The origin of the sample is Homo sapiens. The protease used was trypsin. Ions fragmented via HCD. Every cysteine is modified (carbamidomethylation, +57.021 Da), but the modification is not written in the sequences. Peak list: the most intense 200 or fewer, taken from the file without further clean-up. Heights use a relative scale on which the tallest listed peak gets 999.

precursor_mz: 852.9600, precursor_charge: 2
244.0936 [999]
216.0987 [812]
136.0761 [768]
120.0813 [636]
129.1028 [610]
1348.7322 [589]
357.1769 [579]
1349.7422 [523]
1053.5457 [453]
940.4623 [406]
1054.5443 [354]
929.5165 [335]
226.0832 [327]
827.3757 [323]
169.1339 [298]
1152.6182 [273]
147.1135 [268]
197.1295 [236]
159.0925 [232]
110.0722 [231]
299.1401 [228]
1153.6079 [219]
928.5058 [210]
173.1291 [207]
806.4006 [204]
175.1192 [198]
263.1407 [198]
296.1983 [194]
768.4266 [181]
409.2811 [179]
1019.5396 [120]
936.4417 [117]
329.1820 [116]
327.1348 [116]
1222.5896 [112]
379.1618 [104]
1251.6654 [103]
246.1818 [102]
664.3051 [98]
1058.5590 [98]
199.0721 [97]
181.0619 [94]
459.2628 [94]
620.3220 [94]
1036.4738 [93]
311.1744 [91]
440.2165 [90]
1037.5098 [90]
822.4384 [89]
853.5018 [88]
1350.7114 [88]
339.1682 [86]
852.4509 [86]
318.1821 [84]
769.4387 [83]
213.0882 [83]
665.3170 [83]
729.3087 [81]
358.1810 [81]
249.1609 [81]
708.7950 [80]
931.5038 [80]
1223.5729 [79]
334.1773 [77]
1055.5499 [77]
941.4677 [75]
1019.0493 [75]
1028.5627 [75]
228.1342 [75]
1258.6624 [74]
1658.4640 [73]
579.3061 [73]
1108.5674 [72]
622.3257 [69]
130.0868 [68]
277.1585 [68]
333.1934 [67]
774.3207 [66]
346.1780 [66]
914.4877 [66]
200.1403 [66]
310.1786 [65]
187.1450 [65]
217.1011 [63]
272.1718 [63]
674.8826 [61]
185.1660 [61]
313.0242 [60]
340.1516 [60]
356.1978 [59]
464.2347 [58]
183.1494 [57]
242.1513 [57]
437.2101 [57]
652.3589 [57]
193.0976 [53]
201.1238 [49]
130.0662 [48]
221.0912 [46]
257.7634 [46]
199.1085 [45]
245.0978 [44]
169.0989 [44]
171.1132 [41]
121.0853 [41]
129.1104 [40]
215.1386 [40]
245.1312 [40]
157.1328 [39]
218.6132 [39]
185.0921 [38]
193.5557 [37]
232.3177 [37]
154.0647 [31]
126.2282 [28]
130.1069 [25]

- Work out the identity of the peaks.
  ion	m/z
immonium Y	136.0761
PV-CO internal	169.1339
y1	175.1192
PV internal	197.1295
NL-CO internal	200.1403
a2	216.0987
a2 M+1	217.1011
b2-H2O	226.0832
NL internal	228.1342
b2	244.0936
b2 M+1	245.0978
PVV internal	296.1983
a3	329.1820
y3	333.1934
b3-H2O	339.1682
b3-NH3	340.1516
b3	357.1769
b3 M+1	358.1810
LPVV internal	409.2811
b4-NH3	437.2101
y4	464.2347
b6	652.3589
y6	664.3051
y12^2+	674.8826
y7	827.3757
y8	940.4623
y8 M+1	941.4677
y9	1053.5457
y9 M+1	1054.5443
y9 M+2	1055.5499
y10	1152.6182
y11	1251.6654
y12	1348.7322
y12 M+1	1349.7422

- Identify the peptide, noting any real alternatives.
  1) ENLPVVILYAEMGTR | 99%

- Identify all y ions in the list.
  y1, y3, y4, y6, y7, y8, y9, y10, y11 and y12.

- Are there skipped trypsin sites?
  There are none.

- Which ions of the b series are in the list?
  b2, b3 and b6.

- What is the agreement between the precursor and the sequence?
  The computed m/z is 852.9531; the error is therefore +8.1 ppm.